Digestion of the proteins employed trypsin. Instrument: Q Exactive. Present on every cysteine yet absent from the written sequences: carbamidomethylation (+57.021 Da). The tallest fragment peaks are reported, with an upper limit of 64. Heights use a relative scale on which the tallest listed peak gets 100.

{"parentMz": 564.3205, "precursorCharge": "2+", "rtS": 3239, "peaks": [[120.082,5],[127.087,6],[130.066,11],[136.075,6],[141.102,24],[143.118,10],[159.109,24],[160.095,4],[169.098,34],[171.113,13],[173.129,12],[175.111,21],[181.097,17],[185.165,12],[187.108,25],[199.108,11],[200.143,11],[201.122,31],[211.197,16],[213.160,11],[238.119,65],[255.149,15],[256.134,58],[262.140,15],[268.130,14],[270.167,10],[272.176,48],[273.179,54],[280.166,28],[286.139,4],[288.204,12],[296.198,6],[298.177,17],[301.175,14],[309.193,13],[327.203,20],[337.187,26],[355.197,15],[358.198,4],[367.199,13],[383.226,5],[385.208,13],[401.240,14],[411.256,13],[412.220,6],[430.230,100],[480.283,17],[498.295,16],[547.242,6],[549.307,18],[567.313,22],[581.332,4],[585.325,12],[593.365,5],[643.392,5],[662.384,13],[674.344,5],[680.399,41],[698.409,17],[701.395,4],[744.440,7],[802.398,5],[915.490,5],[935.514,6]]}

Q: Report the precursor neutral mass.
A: Take the m/z, subtract 1.00728, multiply what remains by 2, and you get 1126.626 Da.

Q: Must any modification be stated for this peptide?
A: No, none.

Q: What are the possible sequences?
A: LSLSPTVPASVG, 0.99

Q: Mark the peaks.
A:
m/z 175.111: y2
m/z 262.140: y3
m/z 430.230: y5
m/z 201.122: b2
m/z 401.240: b4
m/z 498.295: b5
m/z 698.409: b7
m/z 412.220: y5-H2O
m/z 296.198: b3-H2O
m/z 383.226: b4-H2O
m/z 480.283: b5-H2O
m/z 581.332: b6-H2O
m/z 680.399: b7-H2O
m/z 935.514: b10-H2O
m/z 173.129: a2
m/z 268.130: int SPT-H2O
m/z 280.166: int LSP-H2O
m/z 286.139: int SPT
m/z 298.177: int LSP
m/z 355.197: int VPAS
m/z 385.208: int SLSP

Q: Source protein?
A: Hydrolase, haloacid dehalogenase-like family (BruAb1_0873, Q57DP5), residues 216 to 227.

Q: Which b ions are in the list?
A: b2, b4, b5 and b7.